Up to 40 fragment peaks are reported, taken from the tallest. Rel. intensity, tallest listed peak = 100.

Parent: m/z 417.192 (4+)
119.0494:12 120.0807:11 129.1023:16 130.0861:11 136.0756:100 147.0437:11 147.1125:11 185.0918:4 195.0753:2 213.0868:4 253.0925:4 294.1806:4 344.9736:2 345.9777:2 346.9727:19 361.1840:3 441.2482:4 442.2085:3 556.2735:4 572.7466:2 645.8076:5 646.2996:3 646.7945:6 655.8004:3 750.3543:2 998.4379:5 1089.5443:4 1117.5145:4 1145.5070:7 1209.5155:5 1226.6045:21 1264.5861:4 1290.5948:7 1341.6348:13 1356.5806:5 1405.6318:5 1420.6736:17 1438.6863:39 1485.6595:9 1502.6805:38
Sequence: YPDHM[+15.9949]KQH[+57.0215]DFFK
Match probability: 80%
Annotated peaks: 147.1125 (y1) | 294.1806 (y2) | 441.2482 (y3) | 556.2735 (y4) | 750.3543 (y5) | 1290.5948 (y9) | 645.8076 (y9++) | 1405.6318 (y10) | 1502.6805 (y11) | 129.1023 (y1-H2O) | 130.0861 (y1-NH3) | 1089.5443 (y8-CH4SO) | 1226.6045 (y9-CH4SO) | 1341.6348 (y10-CH4SO) | 1438.6863 (y11-CH4SO) | 1485.6595 (y11-NH3) | 185.0918 (int PD-CO) | 213.0868 (int PD) | 253.0925 (int DH) | 120.0807 (imm. F) | 136.0756 (imm. Y)

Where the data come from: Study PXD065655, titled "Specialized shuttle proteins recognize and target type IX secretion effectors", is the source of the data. Taxonomy: Flavobacterium johnsoniae. Experimental condition: strain: CJ1827 (streptomycin-resistant derivative of ATCC 17061); material: cell lysate; medium: Casitone Yeast Extract (CYE); extract: anti-GFP co-immunoprecipitation after DSSO cross-linking. Digestion enzyme: trypsin. Acquisition was done on Q Exactive Plus. Charge deconvolution was applied to those fragments whose charge was readable.